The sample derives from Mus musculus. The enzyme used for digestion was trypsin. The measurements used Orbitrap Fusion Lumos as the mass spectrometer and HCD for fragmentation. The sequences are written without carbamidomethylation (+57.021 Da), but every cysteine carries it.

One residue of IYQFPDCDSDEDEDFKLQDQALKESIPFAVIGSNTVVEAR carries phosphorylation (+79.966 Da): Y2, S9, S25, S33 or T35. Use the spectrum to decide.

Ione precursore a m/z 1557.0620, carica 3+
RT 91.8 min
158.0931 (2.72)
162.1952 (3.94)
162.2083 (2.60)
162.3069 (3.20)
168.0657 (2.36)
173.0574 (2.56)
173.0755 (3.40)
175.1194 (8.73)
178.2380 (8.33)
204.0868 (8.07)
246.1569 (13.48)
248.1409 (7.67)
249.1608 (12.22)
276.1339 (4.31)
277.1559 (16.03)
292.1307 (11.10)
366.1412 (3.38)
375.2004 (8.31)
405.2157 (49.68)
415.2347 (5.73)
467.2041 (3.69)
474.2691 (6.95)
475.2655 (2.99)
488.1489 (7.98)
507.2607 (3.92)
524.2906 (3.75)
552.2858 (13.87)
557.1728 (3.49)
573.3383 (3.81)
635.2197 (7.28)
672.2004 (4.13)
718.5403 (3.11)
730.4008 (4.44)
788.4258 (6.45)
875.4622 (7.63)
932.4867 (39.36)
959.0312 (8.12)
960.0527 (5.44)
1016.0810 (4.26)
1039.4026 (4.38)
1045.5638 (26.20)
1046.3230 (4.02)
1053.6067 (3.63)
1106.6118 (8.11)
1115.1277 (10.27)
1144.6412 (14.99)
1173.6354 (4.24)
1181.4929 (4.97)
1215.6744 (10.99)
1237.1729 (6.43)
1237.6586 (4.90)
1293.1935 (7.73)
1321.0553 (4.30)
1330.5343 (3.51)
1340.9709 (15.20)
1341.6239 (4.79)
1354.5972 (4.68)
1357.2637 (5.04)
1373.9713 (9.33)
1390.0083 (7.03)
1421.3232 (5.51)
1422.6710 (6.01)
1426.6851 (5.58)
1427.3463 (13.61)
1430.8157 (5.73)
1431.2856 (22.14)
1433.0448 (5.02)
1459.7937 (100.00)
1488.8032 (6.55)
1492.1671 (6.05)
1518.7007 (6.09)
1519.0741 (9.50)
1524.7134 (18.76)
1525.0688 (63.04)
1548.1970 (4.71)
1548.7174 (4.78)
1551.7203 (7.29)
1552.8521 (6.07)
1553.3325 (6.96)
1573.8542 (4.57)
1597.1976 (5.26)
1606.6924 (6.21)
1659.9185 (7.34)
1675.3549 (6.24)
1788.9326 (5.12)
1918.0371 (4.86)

So it is S9: IYQFPDCDS[Phospho]DEDEDFKLQDQALKESIPFAVIGSNTVVEAR. What is seen for b2 at 277.1559, b3 at 405.2157 and b4 at 552.2858 fits S9 and does not fit Y2. The modification must be on S9, not on S25, to fit y18^2+ at 959.0312, y21^2+ at 1115.1277 and y24^2+ at 1293.1935. Agreement with y9 at 932.4867, y10 at 1045.5638 and y14 at 1459.7937 is found for S9 but not for S33.

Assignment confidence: firm, 99%
Peak identities:
158.09,y1-17
175.12,y1
246.16,y2
248.14,int(QF-28)
249.16,a2
276.13,int(QF)
277.16,b2
292.13,int(YQ)
375.20,y3
405.22,b3
415.23,int(PFAV)
474.27,y4
488.15,int(PDCD)
524.29,a4
552.29,b4
573.34,y5
730.40,y14^2+
788.43,y7
875.46,y8
932.49,y9
959.03,y18^2+
1045.56,y10
1106.61,y21-17^2+
1115.13,y21^2+
1144.64,y11
1215.67,y12
1293.19,y24^2+
1357.26,y25^2+
1459.79,y14
1659.92,y16